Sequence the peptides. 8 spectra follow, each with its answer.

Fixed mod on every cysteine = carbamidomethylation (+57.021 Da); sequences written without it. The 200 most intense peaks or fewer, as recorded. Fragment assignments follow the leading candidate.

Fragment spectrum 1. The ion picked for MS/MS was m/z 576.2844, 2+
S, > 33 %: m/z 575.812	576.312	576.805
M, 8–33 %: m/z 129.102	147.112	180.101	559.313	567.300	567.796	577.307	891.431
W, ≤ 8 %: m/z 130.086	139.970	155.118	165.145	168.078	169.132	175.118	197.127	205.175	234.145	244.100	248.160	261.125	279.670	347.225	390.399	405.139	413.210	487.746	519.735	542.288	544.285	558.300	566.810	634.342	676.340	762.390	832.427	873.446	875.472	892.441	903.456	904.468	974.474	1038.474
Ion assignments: 147.112 y1 +K, 234.145 y2 +S, 347.225 y3 +L, 634.342 y6 +GTE, 762.390 y7 +Q, 891.431 y8 +E, 1038.474 y9 +M[+15.9949], 519.735 y9(2+), 261.125 b2 +IM[+15.9949], 129.102 y1-H2O, 130.086 y1-NH3, 559.313 y5-H2O, 873.446 y8-H2O, 974.474 y9-CH4SO, 197.127 b2-CH4SO, 544.285 precursor-CH4SO(2+), 405.139 int(M[+15.9949]EQ), 892.441 y8 isotope
Top candidate: IM[+15.9949]EQGTELSK 0.99
Chemical formula: C47H82N12O19S; Intensity explained: 23%; Bond coverage: 7 of 9; Order taken from the database: G5-E7

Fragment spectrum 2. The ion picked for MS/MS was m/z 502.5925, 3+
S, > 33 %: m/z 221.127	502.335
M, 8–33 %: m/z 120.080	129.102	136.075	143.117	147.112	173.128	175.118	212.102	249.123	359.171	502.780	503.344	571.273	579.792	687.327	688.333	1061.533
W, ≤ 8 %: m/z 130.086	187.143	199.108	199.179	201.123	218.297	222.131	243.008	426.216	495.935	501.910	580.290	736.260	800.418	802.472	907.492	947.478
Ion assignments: 175.118 y1 +R, 426.216 y3 +HN, 687.327 y5 +NF, 800.418 y6 +L, 947.478 y7 +F, 1061.533 y8 +N, 579.792 y9(2+) +P, 249.123 b2 +TF, 571.273 y9-NH3(2+), 221.127 a2, 212.102 int(PN), 359.171 int(PNF), 120.080 Imm-F, 222.131 a2 isotope, 580.290 y9(2+) isotope, 688.333 y5 isotope
Top candidate: TFVPNFLNFHNR 0.99
Chemical formula: C71H100N20O17; Intensity explained: 51%; Bond coverage: 8 of 11; Order taken from the database: T1-F2, N8-F9, H10-N11

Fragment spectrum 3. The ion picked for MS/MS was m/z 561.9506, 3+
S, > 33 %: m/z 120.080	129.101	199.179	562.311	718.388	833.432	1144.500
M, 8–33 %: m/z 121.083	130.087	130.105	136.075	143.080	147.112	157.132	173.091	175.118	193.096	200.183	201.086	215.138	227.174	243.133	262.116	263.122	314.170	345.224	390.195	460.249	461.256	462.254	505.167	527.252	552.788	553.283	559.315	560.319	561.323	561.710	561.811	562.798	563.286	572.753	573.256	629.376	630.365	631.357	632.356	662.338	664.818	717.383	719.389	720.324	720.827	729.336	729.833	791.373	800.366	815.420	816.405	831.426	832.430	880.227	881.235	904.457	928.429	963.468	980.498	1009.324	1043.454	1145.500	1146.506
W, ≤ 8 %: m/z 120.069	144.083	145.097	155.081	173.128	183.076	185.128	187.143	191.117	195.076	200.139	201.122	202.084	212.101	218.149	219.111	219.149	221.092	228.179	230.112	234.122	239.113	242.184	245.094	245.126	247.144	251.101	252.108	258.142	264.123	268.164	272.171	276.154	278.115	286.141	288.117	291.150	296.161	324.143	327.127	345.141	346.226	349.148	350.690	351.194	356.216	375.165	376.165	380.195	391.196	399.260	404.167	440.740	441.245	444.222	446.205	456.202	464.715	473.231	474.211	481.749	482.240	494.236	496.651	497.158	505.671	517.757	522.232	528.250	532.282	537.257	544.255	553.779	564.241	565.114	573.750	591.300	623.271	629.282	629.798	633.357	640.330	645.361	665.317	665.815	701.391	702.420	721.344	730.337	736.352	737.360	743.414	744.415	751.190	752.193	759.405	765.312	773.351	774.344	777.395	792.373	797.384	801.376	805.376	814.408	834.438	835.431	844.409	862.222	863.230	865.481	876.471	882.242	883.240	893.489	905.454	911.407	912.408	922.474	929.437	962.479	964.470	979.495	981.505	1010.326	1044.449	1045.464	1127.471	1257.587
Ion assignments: 147.112 y1 +K, 276.154 y2 +E, 390.195 y3 +N, 527.252 y4 +H, 640.330 y5 +L, 800.366 y6 +C, 928.429 y7 +Q, 464.715 y7(2+), 1043.454 y8 +D, 522.232 y8(2+), 1144.500 y9 +T, 572.753 y9(2+), 1257.587 y10 +I, 664.818 y11(2+) +A, 729.336 y12(2+) +E, 227.174 b2 +II, 356.216 b3 +E, 129.101 y1-H2O, 130.087 y1-NH3, 258.142 y2-H2O, 911.407 y7-NH3, 456.202 y7-NH3(2+), 1127.471 y9-NH3, 564.241 y9-NH3(2+), 720.324 y12-H2O(2+), 199.179 a2, 296.161 int(IEA-H2O), 314.170 int(IEA), 327.127 int(TDQ-H2O), 345.141 int(TDQ), 494.236 int(LHNE), 505.167 int(TDQC), 130.105 y1-H2O isotope, 200.183 a2 isotope, 228.179 b2 isotope, 391.196 y3 isotope, 573.256 y9(2+) isotope, 665.317 y11(2+) isotope, 665.815 y11(2+) 2nd isotope, 720.827 y12-H2O(2+) isotope, 729.833 y12(2+) isotope, 730.337 y12(2+) 2nd isotope, 801.376 y6 isotope, 912.408 y7-NH3 isotope, 929.437 y7 isotope, 1044.449 y8 isotope, 1145.500 y9 isotope, 1146.506 y9 2nd isotope
Top candidate: IIEAITDQCLHNEK 0.99
Chemical formula: C71H118N20O25S; Intensity explained: 31%; Bond coverage: 12 of 13; Order taken from the database: none

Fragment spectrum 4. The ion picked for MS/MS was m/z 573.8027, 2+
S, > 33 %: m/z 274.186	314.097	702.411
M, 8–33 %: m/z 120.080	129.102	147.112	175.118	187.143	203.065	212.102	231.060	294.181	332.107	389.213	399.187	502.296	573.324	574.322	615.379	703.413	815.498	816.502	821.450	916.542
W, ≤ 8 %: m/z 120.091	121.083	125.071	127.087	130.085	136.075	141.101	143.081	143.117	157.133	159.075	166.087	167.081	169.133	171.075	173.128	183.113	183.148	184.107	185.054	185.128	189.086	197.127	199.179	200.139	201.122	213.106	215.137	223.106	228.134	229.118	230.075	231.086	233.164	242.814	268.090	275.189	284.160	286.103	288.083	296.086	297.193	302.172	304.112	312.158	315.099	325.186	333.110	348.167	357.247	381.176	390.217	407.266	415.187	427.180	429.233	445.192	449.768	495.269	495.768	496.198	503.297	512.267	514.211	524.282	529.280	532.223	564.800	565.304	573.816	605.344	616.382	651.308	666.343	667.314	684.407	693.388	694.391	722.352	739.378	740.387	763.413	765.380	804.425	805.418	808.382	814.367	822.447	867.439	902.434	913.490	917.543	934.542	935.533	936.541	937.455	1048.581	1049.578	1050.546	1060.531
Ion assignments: 175.118 y1 +R, 274.186 y2 +V, 389.213 y3 +D, 502.296 y4 +I, 615.379 y5 +L, 702.411 y6 +S, 815.498 y7 +L, 916.542 y8 +T, 231.060 b2 +DD, 332.107 b3 +T, 445.192 b4 +L, 532.223 b5 +S, 684.407 y6-H2O, 449.768 y8-H2O(2+), 314.097 b3-H2O, 427.180 b4-H2O, 514.211 b5-H2O, 203.065 a2, 304.112 a3, 564.800 precursor-H2O(2+), 173.128 int(LS-CO), 183.113 int(LS-H2O), 187.143 int(TL-CO), 197.127 int(TL-H2O), 201.122 int(LS), 215.137 int(TL), 229.118 int(ID), 284.160 int(TLS-H2O), 302.172 int(TLS), 429.233 int(SLID), 275.189 y2 isotope, 315.099 b3-H2O isotope, 333.110 b3 isotope, 390.217 y3 isotope, 503.297 y4 isotope, 565.304 precursor-H2O(2+) isotope, 616.382 y5 isotope, 703.413 y6 isotope, 816.502 y7 isotope, 917.543 y8 isotope
Top candidate: DDTLSLIDVR 0.99
Chemical formula: C48H83N13O19; Intensity explained: 58%; Bond coverage: 8 of 9; Order taken from the database: none

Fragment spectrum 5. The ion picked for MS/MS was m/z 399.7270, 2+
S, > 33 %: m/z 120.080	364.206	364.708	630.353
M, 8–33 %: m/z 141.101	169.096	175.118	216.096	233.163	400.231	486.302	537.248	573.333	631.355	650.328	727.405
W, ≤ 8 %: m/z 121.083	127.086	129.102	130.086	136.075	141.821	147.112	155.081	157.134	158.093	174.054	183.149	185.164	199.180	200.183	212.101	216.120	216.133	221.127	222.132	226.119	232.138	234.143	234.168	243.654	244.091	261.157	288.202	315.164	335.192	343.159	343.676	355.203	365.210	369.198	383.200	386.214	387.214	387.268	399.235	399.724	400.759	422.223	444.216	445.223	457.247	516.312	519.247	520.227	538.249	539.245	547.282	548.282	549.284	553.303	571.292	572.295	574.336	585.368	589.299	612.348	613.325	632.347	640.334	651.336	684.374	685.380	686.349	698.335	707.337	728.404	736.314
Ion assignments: 175.118 y1 +R, 288.202 y2 +I, 387.268 y3 +V, 516.312 y4 +E, 573.333 y5 +G, 630.353 y6 +G, 727.405 y7 +P, 364.206 y7(2+), 169.096 b2 +AP, 226.119 b3 +G, 158.093 y1-NH3, 612.348 y6-H2O, 613.325 y6-NH3, 355.203 y7-H2O(2+), 141.101 a2, 399.724 precursor(2+), 127.086 int(PG-CO), 155.081 int(PG), 212.101 int(PGG), 244.091 int(GGE), 343.159 int(GGEV), 364.708 y7(2+) isotope, 365.210 y7(2+) 2nd isotope, 574.336 y5 isotope, 631.355 y6 isotope, 728.404 y7 isotope
Top candidate: APGGEVIR 0.99
Chemical formula: C34H59N11O11; Intensity explained: 54%; Bond coverage: 7 of 7; Order taken from the database: none

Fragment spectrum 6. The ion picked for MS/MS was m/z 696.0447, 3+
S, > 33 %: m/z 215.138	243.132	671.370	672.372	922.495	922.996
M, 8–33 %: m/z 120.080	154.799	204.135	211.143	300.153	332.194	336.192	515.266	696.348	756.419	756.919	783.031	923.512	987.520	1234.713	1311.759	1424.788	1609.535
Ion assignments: 204.135 y2 +GK, 332.194 y3 +Q, 671.370 y6 +PLE, 336.192 y6(2+), 1424.788 y13, 756.419 y14(2+) +S, 922.495 y17(2+) +GFQ, 243.132 b2 +LE, 300.153 b3 +G, 215.138 a2, 211.143 int(PL), 120.080 Imm-F, 672.372 y6 isotope, 756.919 y14(2+) isotope, 922.996 y17(2+) isotope
Top candidate: LEGFQSLADKLNVPLEQGK 0.90
Chemical formula: C93H152N24O30; Intensity explained: 76%; Bond coverage: 7 of 18; Order taken from the database: L1-E2, F4-Q5, L7-V13, P14-E16, G18-K19

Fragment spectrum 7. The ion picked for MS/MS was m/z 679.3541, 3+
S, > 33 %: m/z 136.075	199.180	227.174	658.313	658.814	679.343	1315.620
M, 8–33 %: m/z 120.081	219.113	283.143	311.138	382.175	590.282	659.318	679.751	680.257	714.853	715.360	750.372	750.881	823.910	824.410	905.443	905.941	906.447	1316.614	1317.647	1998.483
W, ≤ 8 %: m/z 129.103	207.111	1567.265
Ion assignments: 590.282 y5, 1315.620 y11, 658.313 y11(2+), 714.853 y12(2+) +L, 750.372 y13(2+) +A, 823.910 y14(2+) +F, 905.443 y15(2+) +Y, 227.174 b2 +LL, 199.180 a2, 219.113 int(FA), 283.143 int(YF-CO), 311.138 int(YF), 382.175 int(YFA), 120.081 Imm-F, 136.075 Imm-Y, 658.814 y11(2+) isotope, 659.318 y11(2+) 2nd isotope, 715.360 y12(2+) isotope, 824.410 y14(2+) isotope, 905.941 y15(2+) isotope, 906.447 y15(2+) 2nd isotope, 1316.614 y11 isotope
Top candidate: LLYFALPNEEQKETQGR 0.90
Chemical formula: C91H142N24O29; Intensity explained: 82%; Bond coverage: 6 of 16; Order taken from the database: P7-K12, E13-R17

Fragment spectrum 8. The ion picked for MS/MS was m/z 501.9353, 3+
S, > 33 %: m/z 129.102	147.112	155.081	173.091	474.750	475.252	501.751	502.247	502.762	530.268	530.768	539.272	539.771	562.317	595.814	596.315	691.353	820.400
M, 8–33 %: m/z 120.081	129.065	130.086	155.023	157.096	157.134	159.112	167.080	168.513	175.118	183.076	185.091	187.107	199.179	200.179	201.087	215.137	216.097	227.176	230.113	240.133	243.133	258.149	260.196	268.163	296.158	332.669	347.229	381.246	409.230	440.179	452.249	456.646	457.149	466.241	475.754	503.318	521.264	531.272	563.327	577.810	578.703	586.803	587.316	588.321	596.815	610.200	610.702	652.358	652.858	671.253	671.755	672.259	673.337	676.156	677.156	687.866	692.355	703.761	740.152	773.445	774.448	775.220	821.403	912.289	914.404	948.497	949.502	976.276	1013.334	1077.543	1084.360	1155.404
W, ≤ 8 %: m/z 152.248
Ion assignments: 147.112 y1 +K, 260.196 y2 +L, 347.229 y3 +S, 562.317 y5 +SQ, 691.353 y6 +E, 820.400 y7 +E, 948.497 y8 +K, 474.750 y8(2+), 1077.543 y9 +E, 539.272 y9(2+), 595.814 y10(2+) +L, 652.358 y11(2+) +L, 687.866 y12(2+) +A, 201.087 b2 +EA, 129.102 y1-H2O, 130.086 y1-NH3, 466.241 y8-NH3(2+), 530.268 y9-H2O(2+), 586.803 y10-H2O(2+), 183.076 b2-H2O, 296.158 b3-H2O, 173.091 a2, 199.179 int(LL-CO), 215.137 int(LE-CO), 216.097 int(SQ), 227.176 int(LL), 243.133 int(LE), 475.252 y8(2+) isotope, 475.754 y8(2+) 2nd isotope, 530.768 y9-H2O(2+) isotope, 531.272 y9-H2O(2+) 2nd isotope, 539.771 y9(2+) isotope, 596.315 y10(2+) isotope, 596.815 y10(2+) 2nd isotope, 652.858 y11(2+) isotope, 692.355 y6 isotope, 821.403 y7 isotope, 949.502 y8 isotope
Top candidate: EALLEKEESQSLK 0.99
Chemical formula: C64H110N16O25; Intensity explained: 56%; Bond coverage: 11 of 12; Order taken from the database: S9-Q10

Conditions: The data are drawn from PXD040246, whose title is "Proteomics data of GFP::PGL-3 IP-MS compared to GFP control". The specimen is from Caenorhabditis elegans. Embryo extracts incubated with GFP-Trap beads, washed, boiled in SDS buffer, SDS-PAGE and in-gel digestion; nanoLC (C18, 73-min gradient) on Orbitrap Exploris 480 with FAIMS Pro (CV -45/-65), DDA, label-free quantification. Experimental condition: material: embryos; treatment: heat stress (26 °C); extract: GFP-Trap immunoprecipitation. Enzyme: trypsin. Instrument used: Orbitrap Exploris 480. Fragmentation used: HCD.